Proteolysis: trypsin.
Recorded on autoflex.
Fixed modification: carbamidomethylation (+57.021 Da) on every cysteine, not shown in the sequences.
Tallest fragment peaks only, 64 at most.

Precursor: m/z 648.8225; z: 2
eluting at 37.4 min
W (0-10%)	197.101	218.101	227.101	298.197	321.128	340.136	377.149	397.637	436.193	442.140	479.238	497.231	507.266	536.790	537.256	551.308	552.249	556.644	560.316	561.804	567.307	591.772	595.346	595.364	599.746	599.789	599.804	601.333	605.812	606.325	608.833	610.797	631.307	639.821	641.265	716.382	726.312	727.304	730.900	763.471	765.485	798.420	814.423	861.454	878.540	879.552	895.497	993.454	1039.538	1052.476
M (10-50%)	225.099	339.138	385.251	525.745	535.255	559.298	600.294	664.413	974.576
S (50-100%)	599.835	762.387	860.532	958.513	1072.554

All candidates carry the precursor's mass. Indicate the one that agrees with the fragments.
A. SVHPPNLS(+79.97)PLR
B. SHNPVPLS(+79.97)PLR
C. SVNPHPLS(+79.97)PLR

SHNPVPLS(+79.97)PLR (B). Number of matched b and y ions: 2 for A, 11 for B and 4 for C.

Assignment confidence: 99%
Ions assigned: 958.51 (y8), 599.84 (parent-H3PO4^2), 860.53 (y8-H3PO4), 762.39 (y6), 1072.55 (y9), 339.14 (b3), 974.58 (y9-H3PO4), 664.41 (y6-H3PO4), 225.10 (b2), 535.26 (b5), 385.25 (y3), 861.45 (y7), 321.13 (b3-H2O), 639.82 (parent-H2O^2), 197.10 (a2), 436.19 (b4), 814.42 (b8-H3PO4), 536.79 (y9^2), 763.47 (y7-H3PO4), 507.27 (a5), 552.25 (y4)